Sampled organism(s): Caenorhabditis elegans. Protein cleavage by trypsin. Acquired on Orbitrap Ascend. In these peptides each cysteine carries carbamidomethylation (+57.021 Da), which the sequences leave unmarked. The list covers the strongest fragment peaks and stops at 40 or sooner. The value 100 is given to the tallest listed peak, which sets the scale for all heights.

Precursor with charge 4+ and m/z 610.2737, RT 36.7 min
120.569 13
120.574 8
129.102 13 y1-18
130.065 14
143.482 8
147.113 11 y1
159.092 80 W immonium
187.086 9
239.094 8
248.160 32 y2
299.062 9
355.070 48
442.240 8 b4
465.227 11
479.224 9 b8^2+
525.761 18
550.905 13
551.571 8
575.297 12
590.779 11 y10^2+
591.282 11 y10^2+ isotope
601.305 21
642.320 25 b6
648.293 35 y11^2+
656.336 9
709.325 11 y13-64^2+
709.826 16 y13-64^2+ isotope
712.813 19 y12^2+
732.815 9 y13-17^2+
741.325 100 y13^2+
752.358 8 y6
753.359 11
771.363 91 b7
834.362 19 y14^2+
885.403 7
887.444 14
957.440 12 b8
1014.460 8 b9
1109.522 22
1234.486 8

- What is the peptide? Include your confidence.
  N(deam)GIRAEEWGEDDEAIM(ox)KNDTK
Probability correct: 95%